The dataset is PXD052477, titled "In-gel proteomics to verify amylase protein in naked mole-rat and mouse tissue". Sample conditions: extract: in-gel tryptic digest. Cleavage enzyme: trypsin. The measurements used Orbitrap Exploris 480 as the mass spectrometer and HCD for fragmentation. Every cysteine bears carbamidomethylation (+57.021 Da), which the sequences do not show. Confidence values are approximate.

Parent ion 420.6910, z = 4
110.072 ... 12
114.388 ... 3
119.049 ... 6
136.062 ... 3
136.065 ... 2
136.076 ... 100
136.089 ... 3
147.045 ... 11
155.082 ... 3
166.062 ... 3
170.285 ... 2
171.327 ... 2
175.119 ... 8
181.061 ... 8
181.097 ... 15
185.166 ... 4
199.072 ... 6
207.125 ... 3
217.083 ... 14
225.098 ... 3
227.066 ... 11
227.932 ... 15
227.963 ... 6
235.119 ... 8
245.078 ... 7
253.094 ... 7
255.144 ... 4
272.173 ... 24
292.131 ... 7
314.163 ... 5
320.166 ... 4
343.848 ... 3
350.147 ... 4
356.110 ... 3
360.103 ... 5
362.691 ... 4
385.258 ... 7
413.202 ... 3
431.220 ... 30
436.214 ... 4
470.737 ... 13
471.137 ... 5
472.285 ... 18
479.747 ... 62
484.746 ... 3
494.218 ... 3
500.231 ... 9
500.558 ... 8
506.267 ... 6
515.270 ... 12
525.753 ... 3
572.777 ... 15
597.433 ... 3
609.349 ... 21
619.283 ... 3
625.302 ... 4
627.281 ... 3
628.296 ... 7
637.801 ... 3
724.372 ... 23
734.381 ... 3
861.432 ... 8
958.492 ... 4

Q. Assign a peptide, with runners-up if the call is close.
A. YQDEDAPHDHSLPR
Posterior probability: 99%
Other possibilities: none

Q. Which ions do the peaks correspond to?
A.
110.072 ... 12 Imm-H
114.388 ... 3 none
119.049 ... 6 none
136.062 ... 3 none
136.065 ... 2 none
136.076 ... 100 Imm-Y
136.089 ... 3 none
147.045 ... 11 none
155.082 ... 3 none
166.062 ... 3 none
170.285 ... 2 none
171.327 ... 2 none
175.119 ... 8 y1
181.061 ... 8 none
181.097 ... 15 none
185.166 ... 4 none
199.072 ... 6 none
207.125 ... 3 PH-28 internal
217.083 ... 14 DE-28 internal
225.098 ... 3 HS internal
227.066 ... 11 DE-18 internal
227.932 ... 15 none
227.963 ... 6 none
235.119 ... 8 PH internal
245.078 ... 7 DE internal
253.094 ... 7 HD internal
255.144 ... 4 y2-17
272.173 ... 24 y2
292.131 ... 7 b2
314.163 ... 5 none
320.166 ... 4 y8(3+)
343.848 ... 3 y9(3+)
350.147 ... 4 PHD internal
356.110 ... 3 none
360.103 ... 5 DED internal
362.691 ... 4 y6(2+)
385.258 ... 7 y3
413.202 ... 3 none
431.220 ... 30 y7(2+)
436.214 ... 4 none
470.737 ... 13 y8-18(2+)
471.137 ... 5 none
472.285 ... 18 y4
479.747 ... 62 y8(2+)
484.746 ... 3 none
494.218 ... 3 none
500.231 ... 9 none
500.558 ... 8 none
506.267 ... 6 y9-18(2+)
515.270 ... 12 y9(2+)
525.753 ... 3 none
572.777 ... 15 y10(2+)
597.433 ... 3 none
609.349 ... 21 y5
619.283 ... 3 none
625.302 ... 4 none
627.281 ... 3 none
628.296 ... 7 y11-18(2+)
637.801 ... 3 none
724.372 ... 23 y6
734.381 ... 3 none
861.432 ... 8 y7
958.492 ... 4 y8

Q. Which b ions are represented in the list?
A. b2.

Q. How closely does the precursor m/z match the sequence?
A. Compared with the calculated m/z (420.6907), the error amounts to +0.8 ppm.